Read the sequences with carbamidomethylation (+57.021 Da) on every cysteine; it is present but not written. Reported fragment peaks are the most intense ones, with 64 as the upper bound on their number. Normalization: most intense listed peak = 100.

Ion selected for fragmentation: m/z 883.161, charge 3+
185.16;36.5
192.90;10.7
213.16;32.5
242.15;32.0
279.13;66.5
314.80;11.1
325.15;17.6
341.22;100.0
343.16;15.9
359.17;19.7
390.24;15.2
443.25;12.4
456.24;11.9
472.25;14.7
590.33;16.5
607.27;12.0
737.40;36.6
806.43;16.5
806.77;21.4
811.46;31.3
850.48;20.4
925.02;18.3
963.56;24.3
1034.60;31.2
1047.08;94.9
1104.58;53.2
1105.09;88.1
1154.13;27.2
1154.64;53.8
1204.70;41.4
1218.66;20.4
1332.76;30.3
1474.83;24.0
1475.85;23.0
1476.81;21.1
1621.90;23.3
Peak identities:
185.16 a2
213.16 b2
242.15 internal LQ
341.22 b3
343.16 internal QVD
359.17 internal PFN
390.24 y3
456.24 internal LQVD
590.33 y5
737.40 y6
811.46 y15(2+)
850.48 y7
925.02 y17(2+)
963.56 y8
1034.60 y9
1047.08 y19(2+)
1104.58 y20(2+)
1105.09 y20(2+)+i
1154.13 y21(2+)
1204.70 y11
1332.76 y12
1474.83 y14
1621.90 y15
Peptide: VLQVDPFNIFAAQGLAIIFAESKR, 99%
Modifications: none
Calculated mass: 2646.4534 Da
Share of listed intensity explained: 73%
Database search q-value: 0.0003
Protein match: RNA polymerase-associated protein CTR9 (CTR9, P89105)
Species: Saccharomyces cerevisiae
Order not shown by the fragments: V1-L2, P6-F7, N8-I9, G14-L15, A20-E21, S22-R24

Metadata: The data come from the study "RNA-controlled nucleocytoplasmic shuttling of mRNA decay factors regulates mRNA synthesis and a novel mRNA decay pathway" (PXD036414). organism=Saccharomyces cerevisiae. Conditions of this sample: treatment: anti-FLAG pull-down (bait Xrn1-FLAG); extract: SDS-PAGE in-gel tryptic digest. Enzyme: trypsin. Note that the data were acquired on Q Exactive with HCD fragmentation.